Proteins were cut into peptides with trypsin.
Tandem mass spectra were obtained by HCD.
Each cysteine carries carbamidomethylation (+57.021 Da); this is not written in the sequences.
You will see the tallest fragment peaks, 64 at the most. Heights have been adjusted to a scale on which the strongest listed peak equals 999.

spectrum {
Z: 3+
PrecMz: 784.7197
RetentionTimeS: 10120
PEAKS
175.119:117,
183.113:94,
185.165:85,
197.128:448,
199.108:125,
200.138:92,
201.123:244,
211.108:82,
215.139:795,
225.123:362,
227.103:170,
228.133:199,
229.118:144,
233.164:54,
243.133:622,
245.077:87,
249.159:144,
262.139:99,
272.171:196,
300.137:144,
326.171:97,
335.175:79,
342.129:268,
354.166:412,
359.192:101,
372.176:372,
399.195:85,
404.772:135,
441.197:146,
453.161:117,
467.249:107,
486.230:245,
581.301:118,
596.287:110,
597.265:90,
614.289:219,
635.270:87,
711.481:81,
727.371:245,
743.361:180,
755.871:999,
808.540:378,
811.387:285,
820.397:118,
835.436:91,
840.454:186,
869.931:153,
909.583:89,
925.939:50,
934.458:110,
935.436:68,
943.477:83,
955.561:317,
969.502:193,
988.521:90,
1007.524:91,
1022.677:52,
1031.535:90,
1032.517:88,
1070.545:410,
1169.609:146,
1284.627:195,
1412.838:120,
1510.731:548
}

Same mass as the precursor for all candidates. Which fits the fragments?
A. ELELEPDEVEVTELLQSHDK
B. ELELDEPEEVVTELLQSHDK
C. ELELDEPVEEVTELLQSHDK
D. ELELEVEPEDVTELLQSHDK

ELELEVEPEDVTELLQSHDK, labeled D.

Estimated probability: 0.99
Peak identities: 755.871: y13++, 215.139: a2+, 243.133: b2+, 1510.731: y13+, 354.166: b3-H2O+, 1070.545: y9+, 372.176: b3+, 225.123: b2-H2O+, 811.387: y14-H2O++, 342.129: internal PED, 486.230: y4+, 727.371: y6+, 201.123: internal VT, 614.289: y5+, 1284.627: y11+, 969.502: y8+, 840.454: y7+, 227.103: internal EP, 869.931: y15++, 441.197: internal PEDV, 1169.609: y10+, 229.118: internal EV, 199.108: internal EP-CO, 820.397: y14++, 934.458: y16++, 596.287: b5-H2O+, 467.249: b4-H2O+, 262.139: y2+, 326.171: internal VEP, 183.113: internal VT-H2O, 597.265: y5-NH3+, 245.077: internal ED, 399.195: y3+, 211.108: internal EV-H2O, 925.939: y16-NH3++